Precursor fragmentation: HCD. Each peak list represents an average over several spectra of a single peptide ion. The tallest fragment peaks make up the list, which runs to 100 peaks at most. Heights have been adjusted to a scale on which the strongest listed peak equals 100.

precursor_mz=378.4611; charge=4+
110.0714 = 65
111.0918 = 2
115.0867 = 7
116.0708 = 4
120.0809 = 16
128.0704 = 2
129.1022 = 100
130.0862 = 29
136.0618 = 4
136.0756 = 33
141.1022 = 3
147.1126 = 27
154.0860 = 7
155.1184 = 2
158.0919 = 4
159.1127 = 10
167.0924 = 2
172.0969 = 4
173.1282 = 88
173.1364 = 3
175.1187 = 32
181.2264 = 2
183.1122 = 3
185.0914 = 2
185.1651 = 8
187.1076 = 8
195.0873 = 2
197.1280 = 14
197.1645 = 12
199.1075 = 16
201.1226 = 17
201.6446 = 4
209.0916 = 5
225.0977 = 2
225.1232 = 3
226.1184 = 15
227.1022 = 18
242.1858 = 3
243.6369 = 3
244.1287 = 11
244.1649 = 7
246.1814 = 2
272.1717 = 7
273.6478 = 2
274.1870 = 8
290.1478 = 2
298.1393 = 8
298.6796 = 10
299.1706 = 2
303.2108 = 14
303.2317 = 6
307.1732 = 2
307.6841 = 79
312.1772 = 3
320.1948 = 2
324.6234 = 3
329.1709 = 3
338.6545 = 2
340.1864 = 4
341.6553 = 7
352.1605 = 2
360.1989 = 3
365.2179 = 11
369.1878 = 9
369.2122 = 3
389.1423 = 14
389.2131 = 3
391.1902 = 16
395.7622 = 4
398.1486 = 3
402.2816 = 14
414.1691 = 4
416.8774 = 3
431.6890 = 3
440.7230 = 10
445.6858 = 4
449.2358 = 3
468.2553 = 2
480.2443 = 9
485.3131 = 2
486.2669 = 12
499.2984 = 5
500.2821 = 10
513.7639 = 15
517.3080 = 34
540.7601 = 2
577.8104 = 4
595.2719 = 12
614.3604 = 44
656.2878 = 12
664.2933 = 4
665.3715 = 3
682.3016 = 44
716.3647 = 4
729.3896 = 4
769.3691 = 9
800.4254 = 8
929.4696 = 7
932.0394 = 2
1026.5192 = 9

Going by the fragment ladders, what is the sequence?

Precursor m/z 378.4611 at 4+ works out to 1509.815 Da neutral mass.

y ladder, starting at 19.018 for water plus a proton, read from the C-terminus:
y1 147.1126: +128.0948 = K
y2 246.1814: +99.0688 = V
y3 402.2816: +156.1002 = R
y4 517.3080: +115.0264 = D
y5 614.3604: +97.0524 = P
y6 729.3896: +115.0292 = D
y7 800.4254: +71.0358 = A
y8 929.4696: +129.0442 = E
y9 1026.5192: +97.0496 = P
Last y ion to whole peptide (MH+): 484.30 = residues not identified by this step

These singly charged ions give only part of the sequence: <gap 484.30>PEADPDRVK.

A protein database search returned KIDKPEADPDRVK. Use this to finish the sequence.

KIDK weighs 484.301, for the gap of 484.30.
Whole peptide: calculated 1509.815 Da, measured 1509.815.

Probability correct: 99%
Matched peaks: 129.10 -> y1-18; 307.68 -> y5^2+; 614.36 -> y5; 517.31 -> y4; 130.09 -> y1-17; 147.11 -> y1; 513.76 -> y9^2+; 402.28 -> y3; 500.28 -> y4-17; 298.68 -> y5-18^2+; 440.72 -> b8-17^2+; 369.19 -> int PDR; 1026.52 -> y9; 298.14 -> int PEA; 800.43 -> y7; 929.47 -> y8; 499.30 -> y4-18; 201.64 -> y3^2+; 729.39 -> y6; 340.19 -> b3-17; 577.81 -> y10^2+; 242.19 -> b2; 449.24 -> b8^2+; 468.26 -> int PDRV; 299.17 -> y5-17^2+; 246.18 -> y2